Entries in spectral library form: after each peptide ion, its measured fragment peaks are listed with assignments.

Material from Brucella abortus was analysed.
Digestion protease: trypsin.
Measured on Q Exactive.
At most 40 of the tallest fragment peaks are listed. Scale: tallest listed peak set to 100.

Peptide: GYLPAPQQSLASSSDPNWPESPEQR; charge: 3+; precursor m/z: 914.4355
159.092 <16%> <imm W>
175.119 <3%> <y1>
193.098 <9%> <a2>
199.108 <2%> <internal PE-CO>
212.103 <14%> <internal PN>
221.093 <13%> <b2>
226.120 <7%> <internal PQ>
227.103 <3%> <internal PE>
303.177 <6%> <y2>
334.176 <2%> <b3>
354.178 <9%> <internal PQQ>
370.186 <2%>
398.183 <6%> <internal PNW>
421.705 <12%> <y7(2+)>
502.265 <2%> <b5>
529.275 <14%> <y4>
616.309 <17%> <y5>
620.289 <5%> <y10(2+)>
625.328 <2%> <internal PQQSLA>
745.351 <6%> <y6>
746.341 <2%>
784.359 <2%>
788.284 <5%>
793.419 <2%>
825.371 <2%> <y7-NH3>
842.402 <100%> <y7>
844.398 <3%>
845.335 <2%>
861.823 <19%>
1001.448 <10%>
1028.475 <10%> <y8>
1142.532 <3%> <y9>
1169.551 <11%>
1170.534 <2%>
1212.535 <2%>
1222.557 <2%> <y10-NH3>
1239.578 <17%> <y10>
1380.629 <2%>
1502.683 <2%>
1615.719 <2%> <y14>
Match confidence: 99%

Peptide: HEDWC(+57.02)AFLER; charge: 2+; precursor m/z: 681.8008
120.081 <71%> <imm F>
129.103 <8%>
149.045 <5%>
159.092 <10%> <imm W>
167.056 <6%>
171.113 <22%>
175.120 <35%> <y1>
176.093 <8%>
199.180 <7%>
219.150 <16%>
221.104 <9%>
225.044 <18%>
239.106 <41%>
249.098 <24%> <b2-H2O>
267.108 <54%> <b2>
273.160 <7%>
284.172 <8%>
299.061 <7%>
304.162 <6%> <y2>
318.182 <42%> <y5(2+)>
364.124 <10%> <b3-H2O>
382.136 <9%> <b3>
389.259 <6%>
473.746 <16%>
540.222 <6%>
596.383 <6%>
635.347 <7%> <y5>
663.320 <9%>
673.303 <8%>
795.381 <29%> <y6>
867.494 <18%>
946.478 <99%>
981.461 <61%> <y7>
1096.489 <100%> <y8>
1225.535 <65%> <y9>
Match confidence: 99%

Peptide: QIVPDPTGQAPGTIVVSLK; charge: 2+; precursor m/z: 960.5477
147.113 <9%> <y1>
197.129 <13%> <internal VP>
213.087 <12%> <internal PD>
214.155 <61%> <a2>
225.123 <8%> <b2-NH3>
242.150 <73%> <b2>
323.209 <34%> <b3-H2O>
324.193 <9%> <b3-NH3>
341.219 <17%> <b3>
347.228 <10%> <y3>
446.294 <13%> <y4>
455.227 <11%> <internal PTGQA>
667.306 <32%>
684.396 <46%> <y14(2+)>
790.439 <65%> <y16(2+)>
913.577 <100%> <y9>
984.608 <40%> <y10>
1169.683 <13%> <y12>
1367.803 <73%> <y14>
1368.788 <40%>
1579.876 <70%> <y16>
1581.896 <23%>
Match confidence: 99%

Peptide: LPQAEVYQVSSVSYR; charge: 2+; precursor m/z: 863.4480
212.918 <28%>
226.119 <41%> <internal PQ>
297.157 <12%> <internal PQA>
426.199 <34%> <internal PQAE>
539.280 <18%> <b5>
698.345 <32%> <y6>
716.341 <30%>
797.414 <36%> <y7>
807.406 <16%>
820.369 <13%>
925.469 <15%> <y8>
1088.546 <100%> <y9>
1187.604 <53%> <y10>
1189.586 <11%>
1316.642 <43%> <y11>
1317.665 <18%>
1387.684 <49%> <y12>
1515.747 <14%> <y13>
1517.738 <10%>
Match confidence: 99%